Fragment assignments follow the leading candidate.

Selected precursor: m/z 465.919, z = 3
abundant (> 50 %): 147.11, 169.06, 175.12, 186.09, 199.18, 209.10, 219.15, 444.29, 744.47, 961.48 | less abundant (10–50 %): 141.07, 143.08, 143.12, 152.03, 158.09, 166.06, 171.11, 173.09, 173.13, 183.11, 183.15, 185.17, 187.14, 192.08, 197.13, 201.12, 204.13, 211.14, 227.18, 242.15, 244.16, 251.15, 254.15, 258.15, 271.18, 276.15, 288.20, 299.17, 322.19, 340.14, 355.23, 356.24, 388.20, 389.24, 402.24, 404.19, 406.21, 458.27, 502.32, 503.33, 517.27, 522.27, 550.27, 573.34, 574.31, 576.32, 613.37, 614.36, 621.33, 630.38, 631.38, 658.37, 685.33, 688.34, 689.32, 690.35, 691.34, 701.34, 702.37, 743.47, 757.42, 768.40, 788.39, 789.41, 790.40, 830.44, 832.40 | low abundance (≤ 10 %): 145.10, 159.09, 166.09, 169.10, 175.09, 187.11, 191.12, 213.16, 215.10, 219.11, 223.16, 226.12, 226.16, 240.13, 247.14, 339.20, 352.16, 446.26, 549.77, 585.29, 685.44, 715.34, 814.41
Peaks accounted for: 158.09: y1-NH3 | 175.12: y1 | 199.18: a2 | 227.18: b2 | 271.18: y2-NH3 | 288.20: y2 | 444.29: y4 | 549.77: y9²⁺ | 550.27: y9²⁺ iso1 | 573.34: y5 | 585.29: y10²⁺ | 702.37: y6 | 830.44: y7 | 961.48: y8
Proposed peptides:
1) LLAHMQEEGVIR (99%)
Theoretical neutral mass: 1394.7340 Da | Share of listed intensity explained: 18% | Protein: Phosphoenolpyruvate carboxykinase, cytosolic [GTP] (Pck1, P07379) | Location: 56-67 | Stretches of unproven order: G9-V10
Probable second peptide in the scan: GQLQILEK, charge 2, m/z 464.78; its peaks: 147.11: y1 | 186.09: b2 | 276.15: y2 | 299.17: b3 | 389.24: y3 | 502.32: y4 | 630.38: y5 | 743.47: y6

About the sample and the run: Species sampled: Rattus norvegicus. Conditions of this sample: strain: Sprague-Dawley; material: liver; treatment: disulfiram; dose: 100 mg/kg body weight; medium: standard diet; time: 12 weeks. Proteins were digested with trypsin. Fragmentation by HCD; spectra measured on Q Exactive.